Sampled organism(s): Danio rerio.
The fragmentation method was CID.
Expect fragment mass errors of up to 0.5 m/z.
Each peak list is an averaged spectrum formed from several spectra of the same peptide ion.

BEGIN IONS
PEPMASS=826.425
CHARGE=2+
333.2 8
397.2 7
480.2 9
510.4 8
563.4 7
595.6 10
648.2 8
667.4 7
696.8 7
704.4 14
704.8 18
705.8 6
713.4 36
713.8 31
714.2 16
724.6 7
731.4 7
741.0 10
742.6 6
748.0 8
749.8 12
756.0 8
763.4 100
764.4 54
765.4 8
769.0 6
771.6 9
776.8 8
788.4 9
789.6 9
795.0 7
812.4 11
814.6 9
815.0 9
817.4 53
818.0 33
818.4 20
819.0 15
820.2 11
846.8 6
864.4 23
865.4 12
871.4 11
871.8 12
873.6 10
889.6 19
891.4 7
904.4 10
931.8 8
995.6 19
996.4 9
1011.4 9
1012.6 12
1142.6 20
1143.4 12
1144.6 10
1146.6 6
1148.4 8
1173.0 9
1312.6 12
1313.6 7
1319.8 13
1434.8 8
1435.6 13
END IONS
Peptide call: LILGLM(ox)MTPADFDAK (confidence 60%) or LILGLMM(ox)TPADFDAK (confidence 40%)
These differ only in where the modification sits.
Fragment matches, taking the likeliest candidate:
333.2  y3
397.2  b4
480.2  y4
510.4  b5
595.6  y5
713.4  y13++
763.4  y7
764.4  y7 iso1
788.4  b7
817.4  parent-H2O++
864.4  y8
865.4  y8 iso1
889.6  b8
995.6  y9
996.4  y9 iso1
1142.6  y10
1143.4  y10 iso1
1312.6  y12
1313.6  y12 iso1
1319.8  b12
1434.8  b13